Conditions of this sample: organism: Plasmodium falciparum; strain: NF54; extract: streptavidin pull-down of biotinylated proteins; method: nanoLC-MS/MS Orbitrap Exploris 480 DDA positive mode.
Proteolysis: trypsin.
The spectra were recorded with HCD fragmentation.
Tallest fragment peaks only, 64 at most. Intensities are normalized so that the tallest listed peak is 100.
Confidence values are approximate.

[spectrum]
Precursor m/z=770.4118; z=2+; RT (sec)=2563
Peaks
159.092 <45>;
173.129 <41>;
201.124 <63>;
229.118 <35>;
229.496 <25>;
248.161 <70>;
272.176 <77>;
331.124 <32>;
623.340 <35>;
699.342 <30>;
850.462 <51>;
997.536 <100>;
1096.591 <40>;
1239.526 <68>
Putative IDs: {"LSENVFNIFLDTK": "99%"}
Modifications: none
Monoisotopic mass: 1538.7981 Da
Precursor mass error: +7.1 ppm
Explained intensity: 66%
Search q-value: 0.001
Measured neutral mass: 1538.809 Da
What each peak is:
a2 173.129
b2 201.124
internal LD 229.118
y2 248.161
internal SEN 331.124
y5 623.340
y7 850.462
y8 997.536
y9 1096.591